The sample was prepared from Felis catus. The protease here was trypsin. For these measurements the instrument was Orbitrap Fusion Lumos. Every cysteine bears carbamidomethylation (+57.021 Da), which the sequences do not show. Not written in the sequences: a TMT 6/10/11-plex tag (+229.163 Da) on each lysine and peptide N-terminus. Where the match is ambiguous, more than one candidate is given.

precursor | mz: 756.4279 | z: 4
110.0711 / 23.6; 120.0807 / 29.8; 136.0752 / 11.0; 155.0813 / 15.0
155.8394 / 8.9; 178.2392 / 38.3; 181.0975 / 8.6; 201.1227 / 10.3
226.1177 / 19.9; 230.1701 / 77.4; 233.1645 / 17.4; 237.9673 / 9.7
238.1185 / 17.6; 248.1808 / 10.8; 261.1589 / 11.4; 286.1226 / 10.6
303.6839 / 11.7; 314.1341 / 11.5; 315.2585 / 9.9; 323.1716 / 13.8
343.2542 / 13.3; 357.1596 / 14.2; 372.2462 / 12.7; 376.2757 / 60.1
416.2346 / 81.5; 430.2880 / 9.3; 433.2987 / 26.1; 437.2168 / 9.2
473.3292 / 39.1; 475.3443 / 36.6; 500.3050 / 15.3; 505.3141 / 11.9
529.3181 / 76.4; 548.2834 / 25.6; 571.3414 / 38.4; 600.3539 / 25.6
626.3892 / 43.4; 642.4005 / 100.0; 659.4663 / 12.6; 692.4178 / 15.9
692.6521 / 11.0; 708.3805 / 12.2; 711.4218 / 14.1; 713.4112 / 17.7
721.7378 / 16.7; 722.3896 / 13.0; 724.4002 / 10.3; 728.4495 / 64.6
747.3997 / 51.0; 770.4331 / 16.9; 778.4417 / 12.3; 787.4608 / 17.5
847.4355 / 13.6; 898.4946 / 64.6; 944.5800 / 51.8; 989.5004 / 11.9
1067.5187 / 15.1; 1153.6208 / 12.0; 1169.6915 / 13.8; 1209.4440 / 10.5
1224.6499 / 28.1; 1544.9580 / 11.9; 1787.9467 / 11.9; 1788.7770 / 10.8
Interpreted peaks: 376.2757 is y(1) +K, 475.3443 is y(2) +V, 659.4663 is y(4) +AI, 944.5800 is y(7) +PGM, 626.3892 is y(10)^2+ +PPL, 500.3050 is b(4), 571.3414 is b(5) +A, 713.4112 is b(7) +AA, 770.4331 is b(8) +G, 898.4946 is b(9) +Q, 1153.6208 is b(12) +PGT, 1224.6499 is b(13) +A, 226.1177 is int PGA, 286.1226 is int PGM, 323.1716 is int APPG, 357.1596 is int PGMA, 230.1701 is tag ion
Proposed peptide: GAAAAAAGQPGTAPPGAPGAPPLPGMAIVK
Assignment confidence: 90%
Modifications: only the fixed ones | Molecular formula: C130[13C]8H226N34[15N]2O37S | Calculated monoisotopic mass: 3021.6839 Da | Precursor mass error: -0.5 ppm | Cleavages seen: 12 of 29 | From protein: Tripartite motif containing 28 (TRIM28, A0ABI8AP92) | Location: 522-551 | Protein's organism: Felis catus | Neutral mass: 3021.682 Da